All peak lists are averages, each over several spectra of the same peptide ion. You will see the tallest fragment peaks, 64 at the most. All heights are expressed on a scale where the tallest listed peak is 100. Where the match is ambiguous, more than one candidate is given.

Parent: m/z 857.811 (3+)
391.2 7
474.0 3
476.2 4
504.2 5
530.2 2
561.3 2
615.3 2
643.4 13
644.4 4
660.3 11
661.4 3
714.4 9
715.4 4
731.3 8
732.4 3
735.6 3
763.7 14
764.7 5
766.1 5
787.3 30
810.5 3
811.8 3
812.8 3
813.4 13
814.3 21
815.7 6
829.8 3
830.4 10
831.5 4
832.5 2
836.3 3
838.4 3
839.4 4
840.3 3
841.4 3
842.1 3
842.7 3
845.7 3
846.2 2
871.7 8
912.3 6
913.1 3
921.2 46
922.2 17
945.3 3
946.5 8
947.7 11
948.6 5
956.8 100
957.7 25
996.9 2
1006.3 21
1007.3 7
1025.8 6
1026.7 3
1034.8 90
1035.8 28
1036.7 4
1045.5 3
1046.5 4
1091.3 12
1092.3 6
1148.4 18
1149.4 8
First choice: YINIGVAVDTPNGLVVPVFKDVNK (confidence 0.99)
Mods: none
Formula: C119H191N29O34
Theoretical neutral mass: 2570.4108 Da
Share of listed intensity explained: 63%
Bond coverage: 11 of 23
Protein match: Dihydrolipoyllysine-residue acetyltransferase component of pyruvate dehydrogenase complex (aceF, P06959)
Residues: 493-516
Taxon: Escherichia coli
Order taken from the database: Y1-I2, P11-V15, P17-K24
Matched peaks: y8 = 946.5, y9 = 1045.5, y15++ = 814.3, y16++ = 871.7, y17++ = 921.2, y18++ = 956.8, y19++ = 1006.3, y20++ = 1034.8, y21++ = 1091.3, y22++ = 1148.4, b3 = 391.2, b4 = 504.2, b5 = 561.3, b6 = 660.3, b7 = 731.3, b8 = 830.4, b10 = 1046.5, y18-H2O++ = 947.7, b14++ or b7-NH3 = 714.4, y14++ or b15++ = 763.7, b16++ or b8-NH3 = 813.4, b6 iso1 = 661.4

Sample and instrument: In terms of species, the sample is from Escherichia coli. Fragmentation mode: CID. Fragment m/z values are accurate only to about 0.5.